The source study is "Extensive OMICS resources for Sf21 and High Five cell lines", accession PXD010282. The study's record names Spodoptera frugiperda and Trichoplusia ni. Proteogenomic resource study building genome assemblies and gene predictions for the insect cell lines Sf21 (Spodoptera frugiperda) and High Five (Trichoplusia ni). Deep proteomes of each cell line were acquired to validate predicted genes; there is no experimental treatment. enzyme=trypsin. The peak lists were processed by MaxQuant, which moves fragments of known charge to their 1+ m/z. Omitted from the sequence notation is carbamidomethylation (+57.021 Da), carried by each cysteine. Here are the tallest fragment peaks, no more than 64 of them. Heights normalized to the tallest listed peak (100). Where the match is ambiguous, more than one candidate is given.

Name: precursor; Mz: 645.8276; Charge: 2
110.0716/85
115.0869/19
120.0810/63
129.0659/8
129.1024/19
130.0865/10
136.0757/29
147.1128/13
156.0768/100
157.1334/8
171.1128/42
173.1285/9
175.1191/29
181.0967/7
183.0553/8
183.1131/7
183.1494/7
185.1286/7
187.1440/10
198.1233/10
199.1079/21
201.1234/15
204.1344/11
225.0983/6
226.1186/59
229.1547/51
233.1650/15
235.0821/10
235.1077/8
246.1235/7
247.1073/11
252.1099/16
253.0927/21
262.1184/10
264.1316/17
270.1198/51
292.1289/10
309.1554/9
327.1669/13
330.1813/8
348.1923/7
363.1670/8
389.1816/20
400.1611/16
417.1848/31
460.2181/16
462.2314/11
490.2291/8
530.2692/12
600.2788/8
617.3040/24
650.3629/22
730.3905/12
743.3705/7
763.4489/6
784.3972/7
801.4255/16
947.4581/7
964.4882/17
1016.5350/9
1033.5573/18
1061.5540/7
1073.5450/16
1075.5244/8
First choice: TPQYALSIFNH
How sure: 99%
Alternative assignments: none
PTMs: none; Elemental formula: C60H87N15O17; Intensity explained: 71%; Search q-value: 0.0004; Cleavage: one end was not made by the enzyme; Stretches of unproven order: T1-P2
Peak labels:
110.0716,H immonium
120.0810,F immonium
136.0757,Y immonium
156.0768,y1
157.1334,AL-CO internal
171.1128,a2
173.1285,LS-CO internal
181.0967,b2-H2O
183.1131,LS-H2O internal
185.1286,AL internal
198.1233,PQ-CO internal
199.1079,b2
201.1234,LS internal
226.1186,PQ internal
235.1077,YA internal
252.1099,y2-H2O
253.0927,y2-NH3
262.1184,FN internal
270.1198,y2
292.1289,QY internal
309.1554,y5 2+
327.1669,b3
348.1923,YAL internal
363.1670,QYA internal
389.1816,PQY internal
400.1611,y3-NH3
417.1848,y3
460.2181,PQYA internal
462.2314,a4
490.2291,b4
530.2692,y4
600.2788,y5-NH3
617.3040,y5
730.3905,y6
743.3705,b7-H2O
784.3972,y7-NH3
801.4255,y7
947.4581,y8-NH3
964.4882,y8
1075.5244,y9-NH3